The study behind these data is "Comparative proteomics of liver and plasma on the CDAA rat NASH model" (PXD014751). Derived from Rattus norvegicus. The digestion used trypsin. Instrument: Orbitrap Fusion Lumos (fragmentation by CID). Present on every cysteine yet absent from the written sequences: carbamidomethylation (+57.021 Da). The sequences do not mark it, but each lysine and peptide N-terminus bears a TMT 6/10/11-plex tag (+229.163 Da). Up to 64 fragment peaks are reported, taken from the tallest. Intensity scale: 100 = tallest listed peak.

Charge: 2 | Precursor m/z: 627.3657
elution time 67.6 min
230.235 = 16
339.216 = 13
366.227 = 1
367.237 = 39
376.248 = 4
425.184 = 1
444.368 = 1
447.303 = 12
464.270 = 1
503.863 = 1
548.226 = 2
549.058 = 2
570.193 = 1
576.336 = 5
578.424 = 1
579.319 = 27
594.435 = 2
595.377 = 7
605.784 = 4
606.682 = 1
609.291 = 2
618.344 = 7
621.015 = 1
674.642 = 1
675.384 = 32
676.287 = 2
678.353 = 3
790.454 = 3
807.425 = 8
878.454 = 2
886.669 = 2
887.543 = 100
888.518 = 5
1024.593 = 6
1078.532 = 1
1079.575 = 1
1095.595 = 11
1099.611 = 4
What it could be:
#1 HPDVEAK (0.99)
Theoretical neutral mass: 1252.7181 Da; Error: -1.0 ppm; Share of listed intensity explained: 32%; Bond coverage: 6 of 6; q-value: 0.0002; Precursor neutral mass: 1252.717 Da; Order not fixed by the main ion series: none
Peak annotations: 367.24 -> b1, 579.32 -> b3, 447.30 -> y2, 807.43 -> b5, 618.34 -> precursor-H2O²⁺, 576.34 -> y3, 790.45 -> y5, 678.35 -> b4, 878.45 -> b6, 464.27 -> b2